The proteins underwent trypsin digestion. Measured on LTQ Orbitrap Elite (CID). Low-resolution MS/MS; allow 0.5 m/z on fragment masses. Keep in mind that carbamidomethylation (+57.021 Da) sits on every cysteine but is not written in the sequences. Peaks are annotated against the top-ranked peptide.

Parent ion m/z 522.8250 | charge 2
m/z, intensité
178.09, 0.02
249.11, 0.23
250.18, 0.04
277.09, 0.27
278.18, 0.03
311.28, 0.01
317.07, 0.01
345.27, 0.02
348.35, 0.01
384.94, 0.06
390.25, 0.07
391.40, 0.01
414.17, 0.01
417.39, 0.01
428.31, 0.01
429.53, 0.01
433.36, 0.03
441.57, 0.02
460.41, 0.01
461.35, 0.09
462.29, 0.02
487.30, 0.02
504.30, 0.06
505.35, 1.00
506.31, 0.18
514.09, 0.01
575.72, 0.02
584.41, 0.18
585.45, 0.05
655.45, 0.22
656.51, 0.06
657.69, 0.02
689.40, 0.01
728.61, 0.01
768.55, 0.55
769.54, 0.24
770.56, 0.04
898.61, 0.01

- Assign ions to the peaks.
  584.41: y5; 655.45: y6 +A; 768.55: y7 +L; 384.94: y7++; 277.09: b2 +YI; 390.25: b3 +L; 461.35: b4 +A; 898.61: b8; 249.11: a2; 433.36: a4; 391.40: b3 M+1; 462.29: b4 M+1; 585.45: y5 M+1; 656.51: y6 M+1; 769.54: y7 M+1

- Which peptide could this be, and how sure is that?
  YILAPK(+42.01)GLK
Match confidence: 0.99

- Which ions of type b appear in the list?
  b2, b3, b4 and b8.

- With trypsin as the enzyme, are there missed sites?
  No site was missed.

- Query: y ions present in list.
  y5, y6 and y7.